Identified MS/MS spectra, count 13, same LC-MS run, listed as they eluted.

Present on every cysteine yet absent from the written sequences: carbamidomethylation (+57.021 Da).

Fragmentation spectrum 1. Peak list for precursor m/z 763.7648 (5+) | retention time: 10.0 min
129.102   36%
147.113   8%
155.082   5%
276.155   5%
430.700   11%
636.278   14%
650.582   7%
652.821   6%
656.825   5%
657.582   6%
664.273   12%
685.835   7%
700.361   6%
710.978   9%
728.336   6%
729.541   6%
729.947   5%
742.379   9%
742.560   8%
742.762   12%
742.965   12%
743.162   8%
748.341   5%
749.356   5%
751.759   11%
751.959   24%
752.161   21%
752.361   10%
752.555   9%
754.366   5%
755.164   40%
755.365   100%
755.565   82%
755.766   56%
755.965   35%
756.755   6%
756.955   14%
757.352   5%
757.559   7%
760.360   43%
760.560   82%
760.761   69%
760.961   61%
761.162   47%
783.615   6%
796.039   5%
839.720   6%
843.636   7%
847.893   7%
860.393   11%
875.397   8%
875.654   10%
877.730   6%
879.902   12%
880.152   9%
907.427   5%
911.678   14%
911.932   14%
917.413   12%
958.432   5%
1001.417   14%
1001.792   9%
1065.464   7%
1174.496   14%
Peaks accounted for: 147.11 (y1 +K), 276.16 (y2 +E), 664.27 (y5 +NCN), 860.39 (y7 +PV), 430.70 (y7²⁺), 917.41 (y8 +G), 1174.50 (y10 +PC), 636.28 (y11²⁺ +P), 1001.42 (y18²⁺), 1065.46 (y19²⁺ +K), 796.04 (y21³⁺ +KK), 958.43 (y25³⁺), 729.54 (y31⁵⁺), 129.10 (y1-H2O), 760.36 (parent-NH3⁵⁺), 760.56 (parent-NH3⁵⁺ 13C), 760.76 (parent-NH3⁵⁺ 13C2), 760.96 (parent-NH3⁵⁺ 13C3)
Top candidate: [+43.0058]-KKQQEKEDKDEKKKGEDEDKGPPCGPVNCNEK, 0.85
Elemental formula: C155H256N48O60S2 | Error: -0.6 ppm | Order taken from the database: K2-E7, D8-E11, G15-G21, P23-C24, P26-V27, N28-N30

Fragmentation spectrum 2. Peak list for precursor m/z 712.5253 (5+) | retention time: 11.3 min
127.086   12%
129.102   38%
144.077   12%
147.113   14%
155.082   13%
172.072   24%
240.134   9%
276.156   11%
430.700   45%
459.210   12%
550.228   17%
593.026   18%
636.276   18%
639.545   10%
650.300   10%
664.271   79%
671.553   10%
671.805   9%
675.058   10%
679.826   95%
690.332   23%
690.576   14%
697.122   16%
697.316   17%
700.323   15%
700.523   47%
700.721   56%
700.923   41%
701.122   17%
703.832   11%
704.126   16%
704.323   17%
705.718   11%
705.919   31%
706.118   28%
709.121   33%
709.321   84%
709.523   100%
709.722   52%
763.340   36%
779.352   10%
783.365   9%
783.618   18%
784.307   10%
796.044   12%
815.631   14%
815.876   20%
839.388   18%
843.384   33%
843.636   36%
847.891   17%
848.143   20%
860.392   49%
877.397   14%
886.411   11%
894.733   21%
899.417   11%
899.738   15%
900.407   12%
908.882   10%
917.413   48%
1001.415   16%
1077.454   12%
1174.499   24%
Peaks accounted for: 147.11 (y1 +K), 276.16 (y2 +E), 550.23 (y4 +CN), 664.27 (y5 +N), 763.34 (y6 +V), 860.39 (y7 +P), 430.70 (y7²⁺), 917.41 (y8 +G), 459.21 (y8²⁺), 1174.50 (y10 +PC), 636.28 (y11²⁺ +P), 1001.42 (y18²⁺), 796.04 (y21³⁺ +KKK), 877.40 (y23³⁺ +DE), 172.07 (b1 +[+43.0058]-Q), 900.41 (b23³⁺), 129.10 (y1-H2O), 784.31 (b6-NH3), 144.08 (a1), 709.12 (parent-NH3⁵⁺), 709.32 (parent-NH3⁵⁺ 13C), 709.52 (parent-NH3⁵⁺ 13C2), 709.72 (parent-NH3⁵⁺ 13C3)
Top candidate: [+43.0058]-QQEKEDKDEKKKGEDEDKGPPCGPVNCNEK, 0.90
Elemental formula: C143H232N44O58S2 | Error: -2.7 ppm | Order taken from the database: Q2-K7, D8-E9, G13-G19, P21-C22, C27-N28

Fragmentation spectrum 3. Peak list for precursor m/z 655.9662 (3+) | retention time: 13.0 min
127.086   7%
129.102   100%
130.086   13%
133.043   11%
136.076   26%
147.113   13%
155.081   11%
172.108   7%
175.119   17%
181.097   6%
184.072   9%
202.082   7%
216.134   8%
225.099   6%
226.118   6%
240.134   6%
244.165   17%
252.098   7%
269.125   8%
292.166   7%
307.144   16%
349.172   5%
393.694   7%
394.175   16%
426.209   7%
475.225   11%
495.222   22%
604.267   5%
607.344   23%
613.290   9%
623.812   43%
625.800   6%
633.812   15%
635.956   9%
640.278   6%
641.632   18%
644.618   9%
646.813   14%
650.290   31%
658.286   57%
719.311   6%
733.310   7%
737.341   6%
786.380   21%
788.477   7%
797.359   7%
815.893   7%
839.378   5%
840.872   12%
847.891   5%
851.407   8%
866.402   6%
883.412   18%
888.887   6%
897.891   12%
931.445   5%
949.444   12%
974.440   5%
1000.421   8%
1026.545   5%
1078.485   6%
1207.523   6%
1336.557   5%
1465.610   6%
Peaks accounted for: 147.11 (y1 +K), 307.14 (y2 +C), 394.18 (y3 +S), 495.22 (y4 +T), 658.29 (y5 +Y), 786.38 (y6 +K), 393.69 (y6²⁺), 949.44 (y7 +Y), 475.23 (y7²⁺), 1078.49 (y8 +E), 1207.52 (y9 +E), 604.27 (y9²⁺), 1465.61 (y11 +EE), 733.31 (y11²⁺), 797.36 (y12²⁺ +K), 840.87 (y13²⁺ +S), 897.89 (y14²⁺ +N), 172.11 (b1 +[+43.0058]-K), 129.10 (y1-H2O), 130.09 (y1-NH3), 640.28 (y5-H2O), 888.89 (y14-H2O²⁺), 269.13 (b2-NH3), 613.29 (b5-NH3), 1000.42 (b8-NH3), 650.29 (parent-NH3³⁺), 184.07 (internal NS-H2O), 202.08 (internal NS), 216.13 (internal SK), 292.17 (internal YK), 133.04 (imm C(cam)), 136.08 (imm Y)
Top candidate: [+43.0058]-KNSKEEEEYKYTSCK, 0.99
Elemental formula: C82H128N22O32S | Error: -0.9 ppm | Order taken from the database: none

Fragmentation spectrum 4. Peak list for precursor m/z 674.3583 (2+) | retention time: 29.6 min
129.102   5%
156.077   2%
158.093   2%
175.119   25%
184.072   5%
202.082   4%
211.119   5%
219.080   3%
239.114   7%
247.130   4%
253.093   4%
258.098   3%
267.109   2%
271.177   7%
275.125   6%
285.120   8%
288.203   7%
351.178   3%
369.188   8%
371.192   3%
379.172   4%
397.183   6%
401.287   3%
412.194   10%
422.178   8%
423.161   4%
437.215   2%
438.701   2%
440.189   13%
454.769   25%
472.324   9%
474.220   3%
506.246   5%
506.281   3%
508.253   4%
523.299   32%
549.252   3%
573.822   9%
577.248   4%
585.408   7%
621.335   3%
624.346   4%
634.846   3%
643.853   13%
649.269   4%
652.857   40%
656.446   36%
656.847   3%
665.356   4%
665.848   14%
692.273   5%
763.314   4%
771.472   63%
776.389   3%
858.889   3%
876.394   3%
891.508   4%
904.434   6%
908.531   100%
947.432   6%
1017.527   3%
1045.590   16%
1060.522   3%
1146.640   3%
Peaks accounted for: 175.12 (y1 +R), 288.20 (y2 +L), 401.29 (y3 +I), 472.32 (y4 +A), 585.41 (y5 +L), 656.45 (y6 +A), 771.47 (y7 +D), 908.53 (y8 +H), 454.77 (y8²⁺), 1045.59 (y9 +H), 523.30 (y9²⁺), 1146.64 (y10 +T), 573.82 (y10²⁺), 624.35 (y11²⁺ +T), 202.08 (b2 +[+43.0058]-GT), 440.19 (b4 +TH), 577.25 (b5 +H), 692.27 (b6 +D), 763.31 (b7 +A), 876.39 (b8 +L), 438.70 (b8²⁺), 947.43 (b9 +A), 474.22 (b9²⁺), 1060.52 (b10 +I), 158.09 (y1-NH3), 271.18 (y2-NH3), 891.51 (y8-NH3), 184.07 (b2-H2O), 285.12 (b3-H2O), 422.18 (b4-H2O), 412.19 (a4), 549.25 (a5), 665.36 (parent-H2O²⁺), 665.85 (parent-NH3²⁺), 211.12 (internal TH-CO), 239.11 (internal TH), 247.13 (internal HH-CO), 253.09 (internal HD), 275.13 (internal HH), 371.19 (internal DALA), 437.22 (internal HDAL)
Top candidate: [+43.0058]-GTTHHDALAILR, 0.99
Elemental formula: C57H94N20O18 | Error: -2.6 ppm | Order taken from the database: none

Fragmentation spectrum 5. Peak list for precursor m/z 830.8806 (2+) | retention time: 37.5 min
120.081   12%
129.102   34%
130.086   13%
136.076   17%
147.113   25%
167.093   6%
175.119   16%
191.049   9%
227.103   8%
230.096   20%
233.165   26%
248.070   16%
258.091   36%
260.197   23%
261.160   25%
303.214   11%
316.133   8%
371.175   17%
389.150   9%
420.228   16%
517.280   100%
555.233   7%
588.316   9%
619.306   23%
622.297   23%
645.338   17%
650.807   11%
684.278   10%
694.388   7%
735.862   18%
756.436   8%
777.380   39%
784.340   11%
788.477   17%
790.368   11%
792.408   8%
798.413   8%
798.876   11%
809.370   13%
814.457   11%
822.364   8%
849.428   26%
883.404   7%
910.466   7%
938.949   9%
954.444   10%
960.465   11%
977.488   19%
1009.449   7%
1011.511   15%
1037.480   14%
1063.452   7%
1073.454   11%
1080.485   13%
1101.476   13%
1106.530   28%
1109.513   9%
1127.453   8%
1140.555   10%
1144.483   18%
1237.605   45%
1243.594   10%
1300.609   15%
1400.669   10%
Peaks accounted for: 147.11 (y1 +K), 260.20 (y2 +L), 420.23 (y3 +C), 517.28 (y4 +P), 588.32 (y5 +A), 645.34 (y6 +G), 792.41 (y7 +F), 849.43 (y8 +G), 977.49 (y9 +Q), 1106.53 (y10 +E), 1243.59 (y11 +H), 622.30 (y11²⁺), 1300.61 (y12 +G), 650.81 (y12²⁺), 735.86 (y14²⁺ +GL), 191.05 (b1 +[+43.0058]-M[+15.9949]), 248.07 (b2 +G), 555.23 (b5 +LGH), 684.28 (b6 +E), 1073.45 (b10), 1144.48 (b11 +A), 129.10 (y1-H2O), 130.09 (y1-NH3), 960.47 (y9-NH3), 1009.45 (b10-CH4SO), 1080.49 (b11-CH4SO), 1127.45 (b11-NH3), 822.36 (parent-NH3²⁺), 230.10 (internal PC-CO), 258.09 (internal PC), 371.18 (internal PCL), 120.08 (imm F)
Top candidate: [+43.0058]-M[+15.9949]GLGHEQGFGAPCLK, 0.99
Elemental formula: C70H109N21O22S2 | Error: -1.9 ppm | Order taken from the database: none

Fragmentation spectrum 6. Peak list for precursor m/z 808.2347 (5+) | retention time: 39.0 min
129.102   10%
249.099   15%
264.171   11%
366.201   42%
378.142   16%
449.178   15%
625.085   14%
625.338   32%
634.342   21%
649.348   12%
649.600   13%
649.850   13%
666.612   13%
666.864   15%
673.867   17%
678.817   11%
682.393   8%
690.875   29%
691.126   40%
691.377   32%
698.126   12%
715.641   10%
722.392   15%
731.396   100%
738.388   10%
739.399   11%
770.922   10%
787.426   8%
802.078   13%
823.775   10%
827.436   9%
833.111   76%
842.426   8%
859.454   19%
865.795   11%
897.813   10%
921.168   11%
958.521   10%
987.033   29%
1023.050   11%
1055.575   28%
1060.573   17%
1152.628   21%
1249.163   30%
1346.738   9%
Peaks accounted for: 634.34 (y5), 731.40 (y6 +P), 366.20 (y6²⁺), 859.45 (y7 +Q), 958.52 (y8 +V), 1055.58 (y9 +P), 1152.63 (y10 +P), 625.34 (y11²⁺ +P), 1346.74 (y12 +P), 673.87 (y12²⁺), 722.39 (y13²⁺ +P), 770.92 (y14²⁺ +P), 787.43 (b21³⁺), 1249.16 (b22²⁺ +H), 833.11 (b22³⁺), 897.81 (b24³⁺ +PP), 842.43 (y7-NH3)
Top candidate: [+43.0058]-GLLVDRPSETKTEEQGIPRPLHPPPPPPVQPPQHPR, 0.90
Elemental formula: C180H286N54O52 | Error: -0.6 ppm | Order taken from the database: G1-L21, P32-R36

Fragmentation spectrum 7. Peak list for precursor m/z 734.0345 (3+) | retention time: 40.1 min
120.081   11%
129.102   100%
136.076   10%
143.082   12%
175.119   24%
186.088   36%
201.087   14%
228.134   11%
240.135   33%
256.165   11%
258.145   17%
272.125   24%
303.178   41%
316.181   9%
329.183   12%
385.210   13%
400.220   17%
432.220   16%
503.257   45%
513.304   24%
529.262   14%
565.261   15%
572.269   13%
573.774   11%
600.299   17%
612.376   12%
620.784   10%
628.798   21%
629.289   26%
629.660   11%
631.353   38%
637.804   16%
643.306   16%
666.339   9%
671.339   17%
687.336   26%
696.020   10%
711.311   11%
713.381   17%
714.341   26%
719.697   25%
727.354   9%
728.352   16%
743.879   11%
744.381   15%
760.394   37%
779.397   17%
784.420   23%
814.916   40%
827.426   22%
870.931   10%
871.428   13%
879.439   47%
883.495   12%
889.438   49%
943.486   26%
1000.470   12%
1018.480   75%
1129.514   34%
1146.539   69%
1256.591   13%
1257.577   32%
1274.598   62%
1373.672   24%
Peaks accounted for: 175.12 (y1 +R), 303.18 (y2 +Q), 432.22 (y3 +E), 503.26 (y4 +A), 631.35 (y5 +K), 316.18 (y5²⁺), 760.39 (y6 +E), 889.44 (y7 +E), 1018.48 (y8 +E), 1146.54 (y9 +Q), 573.77 (y9²⁺), 1274.60 (y10 +Q), 637.80 (y10²⁺), 1373.67 (y11 +V), 687.34 (y11²⁺), 743.88 (y12²⁺ +L), 779.40 (y13²⁺ +A), 814.92 (y14²⁺ +A), 879.44 (y15²⁺ +E), 943.49 (y16²⁺ +K), 696.02 (y18³⁺ +AE), 186.09 (b2 +[+43.0058]-AA), 572.27 (b5 +EKE), 643.31 (b6 +A), 714.34 (b7 +A), 827.43 (b8 +L), 871.43 (y7-H2O), 1000.47 (y8-H2O), 1129.51 (y9-NH3), 565.26 (y9-NH3²⁺), 1256.59 (y10-H2O), 1257.58 (y10-NH3), 628.80 (y10-H2O²⁺), 629.29 (y10-NH3²⁺), 870.93 (y15-NH3²⁺), 728.35 (parent-NH3³⁺), 143.08 (internal AA), 201.09 (internal AE), 228.13 (internal VQ), 240.14 (internal EK-H2O), 256.17 (internal AAL), 258.15 (internal EK), 272.13 (internal EAA), 329.18 (internal AEK), 385.21 (internal EAAL), 400.22 (internal KEAA), 744.38 (y12²⁺ 13C)
Top candidate: [+43.0058]-AAEKEAALVQQEEEKAEQR, 0.99
Elemental formula: C90H150N28O36 | Error: +2.2 ppm | Order taken from the database: none

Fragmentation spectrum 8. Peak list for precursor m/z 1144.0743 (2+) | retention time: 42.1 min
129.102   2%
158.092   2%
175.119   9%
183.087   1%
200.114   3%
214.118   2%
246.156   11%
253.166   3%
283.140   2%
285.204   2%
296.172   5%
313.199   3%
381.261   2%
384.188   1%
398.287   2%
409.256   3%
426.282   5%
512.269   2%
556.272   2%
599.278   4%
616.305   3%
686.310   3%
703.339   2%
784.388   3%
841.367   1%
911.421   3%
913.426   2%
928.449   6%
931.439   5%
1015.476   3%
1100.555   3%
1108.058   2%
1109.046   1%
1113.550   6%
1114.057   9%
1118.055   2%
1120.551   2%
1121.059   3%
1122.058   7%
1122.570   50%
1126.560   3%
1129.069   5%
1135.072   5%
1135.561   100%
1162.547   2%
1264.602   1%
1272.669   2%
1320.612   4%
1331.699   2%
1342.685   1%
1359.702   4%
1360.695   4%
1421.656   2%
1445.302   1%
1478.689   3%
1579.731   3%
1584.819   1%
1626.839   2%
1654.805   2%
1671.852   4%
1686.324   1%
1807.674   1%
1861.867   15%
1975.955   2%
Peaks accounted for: 175.12 (y1 +R), 246.16 (y2 +A), 616.31 (y6), 703.34 (y7 +S), 928.45 (y10 +PGA), 1015.48 (y11 +S), 1162.55 (y12 +F), 1320.61 (y14 +GT), 1421.66 (y15 +T), 1478.69 (y16 +G), 1579.73 (y17 +T), 1861.87 (y20 +PNA), 931.44 (y20²⁺), 200.11 (b1 +[+43.0058]-R), 313.20 (b2 +L), 426.28 (b3 +I), 1272.67 (b12), 1359.70 (b13 +S), 1584.82 (b16 +PGA), 1671.85 (b17 +S), 158.09 (y1-NH3), 599.28 (y6-NH3), 686.31 (y7-NH3), 911.42 (y10-NH3), 296.17 (b2-NH3), 409.26 (b3-NH3), 1342.69 (b13-NH3), 1654.81 (b17-NH3), 285.20 (a2), 398.29 (a3), 1331.70 (a13), 1135.07 (parent-H2O²⁺), 1135.56 (parent-NH3²⁺), 283.14 (internal PNA), 384.19 (internal PNAT), 1360.70 (b13 13C)
Top candidate: [+43.0058]-RLIPNATGTGTFSPGASPGSEAR, 0.99
Elemental formula: C96H155N31O34 | Error: -0.5 ppm | Order taken from the database: P4-A6, G10-T11, P14-A16, P18-E21

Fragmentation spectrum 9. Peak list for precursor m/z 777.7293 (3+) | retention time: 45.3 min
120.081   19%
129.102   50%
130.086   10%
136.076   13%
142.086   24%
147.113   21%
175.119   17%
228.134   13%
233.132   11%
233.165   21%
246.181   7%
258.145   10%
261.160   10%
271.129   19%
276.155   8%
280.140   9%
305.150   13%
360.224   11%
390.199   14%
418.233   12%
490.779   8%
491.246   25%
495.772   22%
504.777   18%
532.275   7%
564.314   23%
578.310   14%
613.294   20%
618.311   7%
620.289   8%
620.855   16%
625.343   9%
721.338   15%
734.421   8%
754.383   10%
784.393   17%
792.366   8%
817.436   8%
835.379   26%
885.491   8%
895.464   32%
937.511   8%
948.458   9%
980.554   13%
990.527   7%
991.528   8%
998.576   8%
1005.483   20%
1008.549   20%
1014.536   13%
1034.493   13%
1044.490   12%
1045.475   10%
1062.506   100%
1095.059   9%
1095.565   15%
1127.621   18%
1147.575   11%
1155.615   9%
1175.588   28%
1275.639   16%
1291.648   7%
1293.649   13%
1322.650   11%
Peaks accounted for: 147.11 (y1 +K), 276.16 (y2 +E), 390.20 (y3 +N), 491.25 (y4 +T), 620.29 (y5 +E), 721.34 (y6 +T), 835.38 (y7 +N), 948.46 (y8 +L), 1005.48 (y9 +G), 1062.51 (y10 +G), 1175.59 (y11 +I), 1322.65 (y12 +F), 937.51 (y17²⁺), 1095.06 (y20²⁺ +EAD), 129.10 (y1-H2O), 130.09 (y1-NH3), 258.15 (y2-H2O), 1044.49 (y10-H2O), 1045.48 (y10-NH3), 991.53 (b9-H2O), 228.13 (internal IGG), 120.08 (imm F), 1095.57 (y20²⁺ 13C)
Top candidate: [+43.0058]-VEADRPGKLFIGGLNTETNEK, 0.90
Elemental formula: C100H163N29O35 | Error: -8.8 ppm | Order taken from the database: E2-D4, R5-L9

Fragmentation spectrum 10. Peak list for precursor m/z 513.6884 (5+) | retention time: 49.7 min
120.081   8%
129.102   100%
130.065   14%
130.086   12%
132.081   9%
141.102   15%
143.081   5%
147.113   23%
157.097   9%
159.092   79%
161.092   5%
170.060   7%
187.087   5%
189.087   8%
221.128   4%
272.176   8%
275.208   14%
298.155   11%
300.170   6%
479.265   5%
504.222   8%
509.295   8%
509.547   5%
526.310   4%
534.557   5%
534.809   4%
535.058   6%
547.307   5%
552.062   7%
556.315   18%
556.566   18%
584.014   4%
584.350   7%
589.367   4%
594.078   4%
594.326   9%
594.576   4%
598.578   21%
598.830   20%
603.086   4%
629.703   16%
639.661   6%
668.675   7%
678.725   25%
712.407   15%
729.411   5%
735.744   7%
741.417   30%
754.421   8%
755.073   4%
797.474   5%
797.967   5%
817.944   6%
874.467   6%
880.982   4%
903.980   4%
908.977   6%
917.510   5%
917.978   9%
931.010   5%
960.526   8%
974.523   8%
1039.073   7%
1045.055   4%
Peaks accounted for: 147.11 (y1 +K), 275.21 (y2 +K), 589.37 (y5 +NSL), 797.47 (y14²⁺), 584.01 (y15³⁺ +R), 629.70 (y16³⁺ +H), 678.73 (y17³⁺ +F), 712.41 (y18³⁺ +T), 741.42 (y19³⁺ +S), 157.10 (b1 +[+43.0058]-L), 130.09 (y1-NH3), 129.10 (a1), 161.09 (internal ST-CO), 189.09 (internal ST), 120.08 (imm F), 159.09 (imm W), 584.35 (y15³⁺ 13C)
Top candidate: [+43.0058]-LWSTFHRPELVRPALENSLKK, 0.99
Elemental formula: C117H186N34O31 | Error: +1.3 ppm | Order taken from the database: P8-E16, N17-L19

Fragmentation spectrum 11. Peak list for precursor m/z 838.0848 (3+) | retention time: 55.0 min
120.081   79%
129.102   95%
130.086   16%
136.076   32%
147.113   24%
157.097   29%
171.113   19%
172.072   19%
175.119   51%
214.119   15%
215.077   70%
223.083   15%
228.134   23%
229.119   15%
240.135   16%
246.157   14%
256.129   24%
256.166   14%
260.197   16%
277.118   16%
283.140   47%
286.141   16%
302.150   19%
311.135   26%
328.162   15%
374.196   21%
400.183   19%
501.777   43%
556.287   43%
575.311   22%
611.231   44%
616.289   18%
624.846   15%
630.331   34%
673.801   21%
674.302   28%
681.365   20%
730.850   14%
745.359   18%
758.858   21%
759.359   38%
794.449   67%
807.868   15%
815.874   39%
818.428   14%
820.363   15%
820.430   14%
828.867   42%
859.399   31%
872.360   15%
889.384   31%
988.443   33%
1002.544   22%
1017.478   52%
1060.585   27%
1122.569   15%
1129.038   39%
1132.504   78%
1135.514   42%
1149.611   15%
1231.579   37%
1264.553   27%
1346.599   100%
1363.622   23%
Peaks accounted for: 175.12 (y1 +R), 246.16 (y2 +A), 630.33 (y7), 745.36 (y8 +D), 859.40 (y9 +N), 988.44 (y10 +E), 1135.51 (y11 +F), 1264.55 (y12 +E), 1363.62 (y13 +V), 1129.04 (y21²⁺), 157.10 (b1 +[+43.0058]-L), 256.17 (b2 +V), 818.43 (b7), 1002.54 (b9 +IA), 501.78 (b9²⁺), 1149.61 (b10 +F), 575.31 (b10²⁺), 624.85 (b11²⁺ +V), 556.29 (y6-NH3), 1346.60 (y13-NH3), 673.80 (y13-NH3²⁺), 129.10 (a1), 229.12 (internal DI), 277.12 (internal EF), 328.16 (internal QAGA), 120.08 (imm F), 674.30 (y13-NH3²⁺ 13C)
Top candidate: [+43.0058]-LVPGRHDIAFVEFENDGQAGAAR, 0.99
Elemental formula: C109H166N34O35 | Error: +2.8 ppm | Order taken from the database: P3-D7, I8-A9, G17-A21

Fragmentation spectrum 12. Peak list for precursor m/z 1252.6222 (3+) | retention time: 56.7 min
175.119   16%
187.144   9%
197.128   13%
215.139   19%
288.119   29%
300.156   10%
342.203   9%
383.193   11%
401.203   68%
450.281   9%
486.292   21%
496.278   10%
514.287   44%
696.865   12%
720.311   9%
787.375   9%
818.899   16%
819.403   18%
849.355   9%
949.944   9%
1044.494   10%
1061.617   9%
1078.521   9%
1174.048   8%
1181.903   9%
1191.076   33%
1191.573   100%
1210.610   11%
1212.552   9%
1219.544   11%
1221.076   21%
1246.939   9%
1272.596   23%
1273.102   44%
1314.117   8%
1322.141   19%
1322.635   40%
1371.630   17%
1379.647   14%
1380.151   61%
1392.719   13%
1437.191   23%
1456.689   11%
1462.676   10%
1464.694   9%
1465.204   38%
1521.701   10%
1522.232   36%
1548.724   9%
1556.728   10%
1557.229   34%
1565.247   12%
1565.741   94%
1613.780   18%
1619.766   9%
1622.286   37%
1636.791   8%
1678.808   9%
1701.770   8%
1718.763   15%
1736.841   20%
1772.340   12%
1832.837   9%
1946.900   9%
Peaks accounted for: 175.12 (y1 +R), 450.28 (y3 +KF), 1061.62 (y8), 1392.72 (y11 +SED), 696.87 (y11²⁺), 1636.79 (y13 +ED), 818.90 (y13²⁺), 949.94 (y15²⁺ +FD), 1078.52 (y17²⁺ +KE), 1191.08 (y19²⁺ +PQ), 1272.60 (y20²⁺ +Y), 1322.14 (y21²⁺ +V), 1379.65 (y22²⁺ +D), 1464.69 (y24²⁺ +GI), 1521.70 (y25²⁺ +N), 1565.25 (y26²⁺ +S), 215.14 (b2 +IT), 401.20 (b4 +AD), 514.29 (b5 +L), 1619.77 (y13-NH3), 1556.73 (y26-NH3²⁺), 197.13 (b2-H2O), 383.19 (b4-H2O), 496.28 (b5-H2O), 1174.05 (b21-NH3²⁺), 187.14 (a2), 486.29 (a5), 1246.94 (parent-NH3³⁺), 288.12 (internal TAD), 300.16 (internal ADL), 342.20 (internal DLL), 819.40 (y13²⁺ 13C), 1273.10 (y20²⁺ 13C), 1322.64 (y21²⁺ 13C), 1557.23 (y26-NH3²⁺ 13C)
Top candidate: ITADLLSNGIDVYPQKEFDEDSEDRLVNEKFR, 0.99
Elemental formula: C164H255N43O58 | Error: +3.2 ppm | Order taken from the database: I1-T2, A3-D4, G9-I10, P14-Q15, K16-E17, F18-D19, E20-D21, S22-D24, R25-E29, K30-F31

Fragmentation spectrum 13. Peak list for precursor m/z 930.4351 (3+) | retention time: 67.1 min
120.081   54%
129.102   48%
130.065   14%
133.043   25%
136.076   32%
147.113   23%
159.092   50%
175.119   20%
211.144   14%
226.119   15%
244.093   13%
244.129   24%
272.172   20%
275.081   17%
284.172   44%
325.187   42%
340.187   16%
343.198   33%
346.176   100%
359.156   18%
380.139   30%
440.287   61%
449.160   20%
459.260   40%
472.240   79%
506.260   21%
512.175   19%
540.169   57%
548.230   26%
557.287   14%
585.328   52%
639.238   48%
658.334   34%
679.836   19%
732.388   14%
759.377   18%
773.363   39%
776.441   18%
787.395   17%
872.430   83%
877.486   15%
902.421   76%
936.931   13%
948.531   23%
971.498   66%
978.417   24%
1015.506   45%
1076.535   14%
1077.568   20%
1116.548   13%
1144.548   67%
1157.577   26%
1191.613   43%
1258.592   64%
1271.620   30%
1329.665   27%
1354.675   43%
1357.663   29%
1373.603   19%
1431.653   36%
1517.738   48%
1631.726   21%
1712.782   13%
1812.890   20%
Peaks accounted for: 147.11 (y1 +K), 284.17 (y2 +H), 557.29 (y4 +CL), 658.33 (y5 +T), 773.36 (y6 +D), 872.43 (y7 +V), 971.50 (y8 +V), 1157.58 (y9 +W), 1271.62 (y10 +N), 1431.65 (y11 +C), 787.40 (b7), 902.42 (b8 +D), 1015.51 (b9 +L), 1144.55 (b10 +E), 1258.59 (b11 +N), 1357.66 (b12 +V), 1631.73 (b14 +CN), 129.10 (y1-H2O), 1116.55 (a10), 1329.67 (a12), 133.04 (imm C(cam)), 159.09 (imm W)
Top candidate: SRLEVSDDLENVCNWVVDTCLHK isolated at M+1, 0.90
Elemental formula: C117H186N34O41S2 | Order taken from the database: S1-D7, C20-L21

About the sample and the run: Derived from Homo sapiens. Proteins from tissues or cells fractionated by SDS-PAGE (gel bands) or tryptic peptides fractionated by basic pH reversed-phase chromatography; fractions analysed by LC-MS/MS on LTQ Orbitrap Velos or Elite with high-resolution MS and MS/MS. The sample: clinical group: histologically normal; time: adult; material: natural killer cells; extract: basic reversed-phase peptide fractionation; method: basic reversed-phase fractionation, LTQ Orbitrap Elite; fraction: 04. Digestion of the proteins employed trypsin. Fragmented using HCD.